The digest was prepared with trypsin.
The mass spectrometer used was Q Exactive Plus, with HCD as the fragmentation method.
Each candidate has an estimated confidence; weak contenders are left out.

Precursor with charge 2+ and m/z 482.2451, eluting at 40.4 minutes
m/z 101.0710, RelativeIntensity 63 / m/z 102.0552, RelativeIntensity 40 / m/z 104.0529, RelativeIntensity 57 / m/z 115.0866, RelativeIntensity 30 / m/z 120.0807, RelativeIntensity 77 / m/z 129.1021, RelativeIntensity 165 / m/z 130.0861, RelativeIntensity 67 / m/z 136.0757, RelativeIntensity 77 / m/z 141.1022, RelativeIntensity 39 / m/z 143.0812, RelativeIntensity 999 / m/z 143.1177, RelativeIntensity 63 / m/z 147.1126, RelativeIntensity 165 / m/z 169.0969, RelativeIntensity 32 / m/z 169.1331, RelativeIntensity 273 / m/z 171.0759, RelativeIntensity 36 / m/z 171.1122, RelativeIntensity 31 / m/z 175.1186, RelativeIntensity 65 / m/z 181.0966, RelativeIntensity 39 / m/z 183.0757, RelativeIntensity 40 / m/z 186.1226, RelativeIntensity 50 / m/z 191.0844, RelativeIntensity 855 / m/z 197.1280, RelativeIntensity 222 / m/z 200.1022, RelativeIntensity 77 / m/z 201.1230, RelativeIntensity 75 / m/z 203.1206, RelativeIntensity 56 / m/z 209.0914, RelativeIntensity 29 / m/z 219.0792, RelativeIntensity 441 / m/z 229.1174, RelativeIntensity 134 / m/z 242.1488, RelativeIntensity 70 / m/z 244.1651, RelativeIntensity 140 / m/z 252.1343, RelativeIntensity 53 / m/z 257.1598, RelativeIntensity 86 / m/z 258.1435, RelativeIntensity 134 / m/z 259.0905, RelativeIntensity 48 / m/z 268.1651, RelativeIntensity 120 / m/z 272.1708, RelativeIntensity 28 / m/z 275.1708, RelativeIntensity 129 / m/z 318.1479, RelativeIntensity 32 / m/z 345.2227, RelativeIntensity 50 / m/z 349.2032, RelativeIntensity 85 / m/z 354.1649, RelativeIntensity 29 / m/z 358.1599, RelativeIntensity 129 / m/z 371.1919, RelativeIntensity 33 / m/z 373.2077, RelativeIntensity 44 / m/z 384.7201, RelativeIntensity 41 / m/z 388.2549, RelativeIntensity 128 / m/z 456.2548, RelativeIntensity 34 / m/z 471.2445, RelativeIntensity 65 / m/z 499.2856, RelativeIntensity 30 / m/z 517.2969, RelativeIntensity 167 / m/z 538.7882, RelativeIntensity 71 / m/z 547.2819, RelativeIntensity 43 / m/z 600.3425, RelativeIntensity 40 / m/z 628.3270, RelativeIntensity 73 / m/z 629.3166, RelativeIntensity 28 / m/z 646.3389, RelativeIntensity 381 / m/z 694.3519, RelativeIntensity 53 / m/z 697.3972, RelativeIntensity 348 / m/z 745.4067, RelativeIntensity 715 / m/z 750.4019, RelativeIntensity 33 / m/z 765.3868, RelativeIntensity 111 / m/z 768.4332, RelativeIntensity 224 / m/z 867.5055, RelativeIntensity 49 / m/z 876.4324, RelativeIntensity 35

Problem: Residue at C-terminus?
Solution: K (lysine).

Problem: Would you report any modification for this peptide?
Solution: Negative.

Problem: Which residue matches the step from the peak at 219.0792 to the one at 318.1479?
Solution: The residue mass of valine (V) is 99.0684, which matches the gap of 99.0687.

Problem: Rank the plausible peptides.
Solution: SMVEELQK 0.99

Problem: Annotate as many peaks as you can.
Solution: 101.0710 (imm Q), 102.0552 (imm E), 104.0529 (imm M), 129.1021 (y1-H2O), 130.0861 (y1-NH3), 147.1126 (y1), 191.0844 (a2), 201.1230 (internal VE-CO), 219.0792 (b2), 229.1174 (internal VE), 242.1488 (internal LQ), 257.1598 (y2-H2O), 258.1435 (y2-NH3), 259.0905 (internal EE), 275.1708 (y2), 318.1479 (b3), 358.1599 (internal VEE), 371.1919 (internal ELQ), 373.2077 (y6++), 388.2549 (y3), 471.2445 (internal VEEL), 499.2856 (y4-H2O), 517.2969 (y4), 628.3270 (y5-H2O), 629.3166 (y5-NH3), 646.3389 (y5), 745.4067 (y6)